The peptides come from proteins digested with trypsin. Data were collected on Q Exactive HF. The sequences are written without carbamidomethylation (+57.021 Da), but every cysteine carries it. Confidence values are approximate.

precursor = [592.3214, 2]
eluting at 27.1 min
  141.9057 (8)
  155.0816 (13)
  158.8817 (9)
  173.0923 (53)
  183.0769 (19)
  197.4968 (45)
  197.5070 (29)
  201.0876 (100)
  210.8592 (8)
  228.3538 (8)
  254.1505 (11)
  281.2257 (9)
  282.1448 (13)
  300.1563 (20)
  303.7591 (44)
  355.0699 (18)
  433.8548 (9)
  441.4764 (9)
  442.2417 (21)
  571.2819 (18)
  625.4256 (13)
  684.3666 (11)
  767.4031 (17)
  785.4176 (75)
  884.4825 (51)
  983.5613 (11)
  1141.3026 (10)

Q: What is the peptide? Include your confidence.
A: EAVVTLEGHTK - firm

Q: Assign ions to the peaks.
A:
442.2417 → y4
571.2819 → y5
684.3666 → y6
785.4176 → y7
884.4825 → y8
983.5613 → y9
201.0876 → b2
300.1563 → b3
767.4031 → y7-18
183.0769 → b2-18
282.1448 → b3-18
173.0923 → a2

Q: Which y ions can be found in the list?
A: y4, y5, y6, y7, y8 and y9.

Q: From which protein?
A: Coronin (CORO1A, A0A9L0R8Q7), residues 122 to 132.

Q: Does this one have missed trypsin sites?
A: Missed cleavages: none.

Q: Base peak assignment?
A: Ion b2 is the peak at m/z 201.0876: the first 2 residues (EA), charge 1+.